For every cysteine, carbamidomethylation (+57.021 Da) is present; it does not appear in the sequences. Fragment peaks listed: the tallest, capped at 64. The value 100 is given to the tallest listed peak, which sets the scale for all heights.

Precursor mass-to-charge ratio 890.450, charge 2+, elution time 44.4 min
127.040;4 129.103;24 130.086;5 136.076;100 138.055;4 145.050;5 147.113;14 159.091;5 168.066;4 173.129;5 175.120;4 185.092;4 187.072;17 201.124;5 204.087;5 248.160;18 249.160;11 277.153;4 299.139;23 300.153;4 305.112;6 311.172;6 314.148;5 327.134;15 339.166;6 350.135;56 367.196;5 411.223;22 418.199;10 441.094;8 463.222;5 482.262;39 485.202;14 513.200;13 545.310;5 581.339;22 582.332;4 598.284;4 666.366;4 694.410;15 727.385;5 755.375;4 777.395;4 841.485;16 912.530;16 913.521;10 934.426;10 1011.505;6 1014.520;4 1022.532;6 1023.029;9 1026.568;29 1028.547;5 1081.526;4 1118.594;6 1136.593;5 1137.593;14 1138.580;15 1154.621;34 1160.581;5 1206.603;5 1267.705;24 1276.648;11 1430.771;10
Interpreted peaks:
y1	147.113
y2	248.160
y3	411.223
y4	482.262
y6	694.410
y7	841.485
y8	912.530
y9	1026.568
y10	1154.621
y11	1267.705
y12	1430.771
b2	187.072
b3	350.135
b4	513.200
y1-H2O	129.103
y1-NH3	130.086
y10-NH3	1137.593
a4	485.202
int. YL-CO	249.160
int. YL	277.153
int. YY-CO	299.139
int. QNA	314.148
int. YY	327.134
Y immonium	136.076
Top hit: GEYYLQNAFLVAYTK
Chance of being right: 99%
PTMs: none; Chemical formula: C85H122N18O24; Theoretical neutral mass: 1778.8879 Da; Intensity explained: 68%; Protein match: Alpha-fetoprotein (AFP, P02771); Residues: 423-437; Protein's organism: Homo sapiens; Order taken from the database: G1-E2, L10-V11

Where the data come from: The sample under study is from Homo sapiens. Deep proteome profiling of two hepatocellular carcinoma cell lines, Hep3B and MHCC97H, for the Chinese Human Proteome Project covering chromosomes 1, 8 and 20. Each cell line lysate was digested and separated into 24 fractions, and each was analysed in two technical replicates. Recorded for this sample: run type: fraction series; strain: Hep3B; material: cells; health: hepatocellular carcinoma; method: Q Exactive, data-dependent LC-MS/MS; fraction: fraction 13. Frag. method: HCD.